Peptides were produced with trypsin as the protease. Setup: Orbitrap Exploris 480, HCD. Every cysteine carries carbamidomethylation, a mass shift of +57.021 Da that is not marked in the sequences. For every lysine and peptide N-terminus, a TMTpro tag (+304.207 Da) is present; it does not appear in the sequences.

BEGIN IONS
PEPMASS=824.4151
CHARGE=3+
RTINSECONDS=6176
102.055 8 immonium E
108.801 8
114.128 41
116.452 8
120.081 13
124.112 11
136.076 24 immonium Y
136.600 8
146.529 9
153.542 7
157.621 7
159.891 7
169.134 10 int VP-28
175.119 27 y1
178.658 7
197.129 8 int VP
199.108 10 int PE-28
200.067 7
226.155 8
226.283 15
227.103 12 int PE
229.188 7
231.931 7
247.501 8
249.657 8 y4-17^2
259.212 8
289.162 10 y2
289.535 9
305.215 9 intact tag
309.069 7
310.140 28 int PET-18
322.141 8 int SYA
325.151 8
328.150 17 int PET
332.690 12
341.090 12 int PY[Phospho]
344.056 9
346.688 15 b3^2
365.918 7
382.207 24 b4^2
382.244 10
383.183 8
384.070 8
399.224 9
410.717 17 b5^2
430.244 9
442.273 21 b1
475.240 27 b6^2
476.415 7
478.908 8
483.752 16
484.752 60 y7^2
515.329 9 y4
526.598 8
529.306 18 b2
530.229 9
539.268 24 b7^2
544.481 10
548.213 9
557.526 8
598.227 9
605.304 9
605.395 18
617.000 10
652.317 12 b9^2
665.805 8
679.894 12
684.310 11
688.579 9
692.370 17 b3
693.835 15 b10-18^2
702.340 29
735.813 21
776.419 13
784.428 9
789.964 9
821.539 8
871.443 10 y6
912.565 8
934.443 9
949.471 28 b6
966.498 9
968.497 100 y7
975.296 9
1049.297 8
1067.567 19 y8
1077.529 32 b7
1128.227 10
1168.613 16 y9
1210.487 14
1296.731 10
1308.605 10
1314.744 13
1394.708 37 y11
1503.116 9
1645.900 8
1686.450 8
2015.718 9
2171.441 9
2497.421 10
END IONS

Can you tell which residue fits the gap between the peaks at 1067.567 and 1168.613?
Subtraction gives 101.046, which matches the residue mass of threonine (T) (101.048).

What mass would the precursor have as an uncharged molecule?
2470.223 Da, found by subtracting 1.00728 from the m/z and multiplying the difference by 3.

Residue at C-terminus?
R, that is, arginine.

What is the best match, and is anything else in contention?
HSYAGEQPETVPY[Phospho]LLLNR (99%)

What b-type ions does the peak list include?
b1, b2, b3, b4, b5, b6, b7 and b9.

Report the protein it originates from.
Protein FAM83B (FAM83B, Q5T0W9), residues 387 to 404.

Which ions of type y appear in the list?
y1, y2, y4, y6, y7, y8, y9 and y11.

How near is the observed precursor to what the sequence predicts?
The error is +0.7 ppm relative to the theoretical m/z of 824.4146.